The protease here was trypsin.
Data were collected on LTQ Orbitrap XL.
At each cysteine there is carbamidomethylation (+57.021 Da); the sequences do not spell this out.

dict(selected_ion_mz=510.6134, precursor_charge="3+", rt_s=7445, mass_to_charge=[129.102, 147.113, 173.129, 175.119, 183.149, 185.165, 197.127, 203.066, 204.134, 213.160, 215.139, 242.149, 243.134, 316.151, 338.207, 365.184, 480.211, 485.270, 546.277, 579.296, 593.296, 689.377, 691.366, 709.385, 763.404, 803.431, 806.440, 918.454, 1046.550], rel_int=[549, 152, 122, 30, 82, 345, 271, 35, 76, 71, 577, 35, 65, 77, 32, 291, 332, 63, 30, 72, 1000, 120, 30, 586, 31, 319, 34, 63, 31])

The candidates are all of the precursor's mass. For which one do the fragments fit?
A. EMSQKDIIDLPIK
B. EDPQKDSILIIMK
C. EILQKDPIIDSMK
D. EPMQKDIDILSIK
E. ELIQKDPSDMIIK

Option C: EILQKDPIIDSMK.

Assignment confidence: firm
Peak assignments: y1-H2O 129.102 | y1 147.113 | internal-DS 203.066 | a2 215.139 | internal-LQ 242.149 | b2 243.134 | internal-IDS 316.151 | b3-H2O 338.207 | y3 365.184 | y4 480.211 | internal-LQKD 485.270 | y10-NH3^2 579.296 | y5 593.296 | b6-H2O 709.385 | y7 803.431 | b7-H2O 806.440 | y8 918.454 | y9 1046.550